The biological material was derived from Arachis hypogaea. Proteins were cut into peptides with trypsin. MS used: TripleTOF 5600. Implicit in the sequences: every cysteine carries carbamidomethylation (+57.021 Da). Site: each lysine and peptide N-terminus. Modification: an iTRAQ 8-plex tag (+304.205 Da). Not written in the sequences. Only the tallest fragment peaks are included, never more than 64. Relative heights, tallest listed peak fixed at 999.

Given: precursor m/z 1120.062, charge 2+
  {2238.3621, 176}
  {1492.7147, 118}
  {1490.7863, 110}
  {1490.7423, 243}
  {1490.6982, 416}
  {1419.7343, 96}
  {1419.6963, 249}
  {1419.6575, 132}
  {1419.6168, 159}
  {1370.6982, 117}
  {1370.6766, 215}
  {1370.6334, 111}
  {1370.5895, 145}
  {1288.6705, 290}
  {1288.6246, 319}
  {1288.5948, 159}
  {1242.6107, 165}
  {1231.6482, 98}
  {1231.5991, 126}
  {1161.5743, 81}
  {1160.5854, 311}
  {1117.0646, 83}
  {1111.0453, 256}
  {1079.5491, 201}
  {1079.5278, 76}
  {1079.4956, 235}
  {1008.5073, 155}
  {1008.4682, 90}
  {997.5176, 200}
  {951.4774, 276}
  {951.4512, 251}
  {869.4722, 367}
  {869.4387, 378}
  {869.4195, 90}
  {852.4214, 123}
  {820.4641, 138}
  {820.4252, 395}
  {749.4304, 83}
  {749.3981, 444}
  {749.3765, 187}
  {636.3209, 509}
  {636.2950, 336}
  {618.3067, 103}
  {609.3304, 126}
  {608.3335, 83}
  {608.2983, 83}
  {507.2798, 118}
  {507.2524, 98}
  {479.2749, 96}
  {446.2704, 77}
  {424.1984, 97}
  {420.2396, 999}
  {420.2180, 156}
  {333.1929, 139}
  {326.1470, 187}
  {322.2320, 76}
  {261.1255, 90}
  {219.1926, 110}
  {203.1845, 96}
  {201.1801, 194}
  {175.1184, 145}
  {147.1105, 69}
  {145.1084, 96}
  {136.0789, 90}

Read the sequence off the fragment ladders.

Since the precursor at m/z 1120.062 has charge 2+, its neutral mass is 2238.109 Da.

y series, C-terminal end first, starting from the mass of water plus a proton (19.018):
y1 175.1184: +156.1006 = R
y3 333.1929: +158.0745 = maybe A + S, or G + T; order not shown
y4 446.2704: +113.0775 = L/I
y5 609.3304: +163.0600 = Y
y7 869.4387: +260.1083 = maybe L/I + M(+15.99), or P + Y; order not shown
y? 1231.5991: +362.1604 = residues not identified by this step
y? 1288.6246: +57.0255 = G
y? 1419.6575: +131.0329 = M
y? 1490.6982: +71.0407 = A
Spacing between the final y ion and MH+: 748.42 = residues not identified by this step

b ladder, starting at 1.007 for a proton, read from the N-terminus:
b1 420.2396: +419.2323 = D with the terminal +304.21
b2 507.2798: +87.0402 = S
b3 636.3209: +129.0411 = E
b4 749.3981: +113.0772 = L/I
b5 820.4252: +71.0271 = A
b6 951.4774: +131.0522 = M
b7 1008.5073: +57.0299 = G
b8 1079.5278: +71.0205 = A
b9 1242.6107: +163.0829 = Y
b10 1370.6766: +128.0659 = Q

Sequence with mass gaps: DSELAMGAYQ[260.1083]YL[158.0745]R. Mass does not tell L from I, so L stands for either.

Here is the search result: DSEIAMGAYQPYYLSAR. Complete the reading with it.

PY weighs 260.116, for the gap of 260.1083.
SA weighs 158.069, for the gap of 158.0745.
Calculated mass 2238.093 Da; observed 2238.109 Da.

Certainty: confident
Assignments: 175.1184 (y1), 261.1255 (internal-PY), 333.1929 (y3), 420.2396 (b1), 446.2704 (y4), 479.2749 (a2), 507.2798 (b2), 609.3304 (y5), 618.3067 (b3-H2O), 636.2950 (y11-NH3²⁺), 636.3209 (b3), 749.3981 (b4), 820.4252 (b5), 852.4214 (y7-NH3), 869.4387 (y7), 951.4774 (b6), 997.5176 (y8), 1008.5073 (b7), 1079.5278 (b8), 1111.0453 (prec-H2O²⁺), 1160.5854 (y9), 1231.5991 (y10), 1242.6107 (b9), 1288.6246 (y11), 1370.6766 (b10), 1419.6575 (y12), 1490.6982 (y13)